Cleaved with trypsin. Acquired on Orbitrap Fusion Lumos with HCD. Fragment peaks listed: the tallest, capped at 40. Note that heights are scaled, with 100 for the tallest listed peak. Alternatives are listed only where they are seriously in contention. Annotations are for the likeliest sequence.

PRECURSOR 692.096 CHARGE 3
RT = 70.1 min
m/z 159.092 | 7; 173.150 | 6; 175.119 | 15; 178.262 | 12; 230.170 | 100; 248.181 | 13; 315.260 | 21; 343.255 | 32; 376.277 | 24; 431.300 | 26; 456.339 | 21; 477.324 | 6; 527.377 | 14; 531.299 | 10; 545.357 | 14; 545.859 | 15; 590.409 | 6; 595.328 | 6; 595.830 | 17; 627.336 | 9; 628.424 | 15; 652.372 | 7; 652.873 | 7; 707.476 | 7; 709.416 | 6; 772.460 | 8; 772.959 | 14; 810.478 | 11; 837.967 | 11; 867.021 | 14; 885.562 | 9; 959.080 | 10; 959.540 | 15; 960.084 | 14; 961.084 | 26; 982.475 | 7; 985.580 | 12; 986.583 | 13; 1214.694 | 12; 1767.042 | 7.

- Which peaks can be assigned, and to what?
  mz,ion
376.277,y1
431.300,y3(2+)
545.357,y5(2+)
343.255,b1
456.339,b2
527.377,b3
628.424,b4
985.580,b7
315.260,a1
230.170,cleaved tag
545.859,y5(2+) M+1
986.583,b7 M+1

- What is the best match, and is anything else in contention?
  [TMT6plex]-ILATIEDLDQK[TMT6plex]K[TMT6plex]
Match confidence: almost certain, 99%
Also possible: none